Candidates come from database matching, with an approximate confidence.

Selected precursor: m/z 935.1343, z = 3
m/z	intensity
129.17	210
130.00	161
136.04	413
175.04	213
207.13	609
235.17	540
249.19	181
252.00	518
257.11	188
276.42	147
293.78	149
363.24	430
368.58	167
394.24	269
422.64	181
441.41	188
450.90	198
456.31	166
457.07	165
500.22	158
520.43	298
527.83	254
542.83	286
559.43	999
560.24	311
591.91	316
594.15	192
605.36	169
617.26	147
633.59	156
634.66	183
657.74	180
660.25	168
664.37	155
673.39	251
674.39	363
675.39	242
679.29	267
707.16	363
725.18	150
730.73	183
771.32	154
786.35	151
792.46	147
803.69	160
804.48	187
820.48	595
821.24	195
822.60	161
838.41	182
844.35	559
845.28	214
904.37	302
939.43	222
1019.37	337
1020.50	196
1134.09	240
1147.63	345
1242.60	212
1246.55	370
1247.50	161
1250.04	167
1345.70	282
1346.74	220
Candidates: {"HNGIDGLIPHQYIVVQDTEDGVVER": "high, 99%"}
Modifications: none; Calculated monoisotopic mass: 2802.3937 Da; Matched intensity: 50%; Backbone bonds with an ion: 14 of 24; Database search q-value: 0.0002; Precursor neutral mass: 2802.381 Da
Fragment matches:
  136.04 imm Y
  175.04 y1
  235.17 b2-17
  252.00 b2
  394.24 a4
  527.83 b10^2
  559.43 y5
  560.24 y5+i
  591.91 b11^2
  594.15 b6
  664.37 b12-18^2 or y12-18^2
  673.39 y12^2 or b12^2
  674.39 y6
  707.16 b7
  786.35 y7-17
  792.46 a8
  820.48 b8
  904.37 y8
  1019.37 y9
  1020.50 y9+i
  1134.09 y20^2
  1147.63 y10
  1246.55 y11
  1247.50 y11+i
  1345.70 y12 or b12

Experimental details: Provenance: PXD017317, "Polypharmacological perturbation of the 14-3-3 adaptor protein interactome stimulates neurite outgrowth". Organism of origin: Rattus norvegicus. Sample conditions: material: cortical neuron lysate; time: 7 days in vitro; extract: GST-14-3-3 epsilon pull-down. For digestion, trypsin was used. Source instrument: Orbitrap Fusion. Fragment m/z values are accurate only to about 0.5.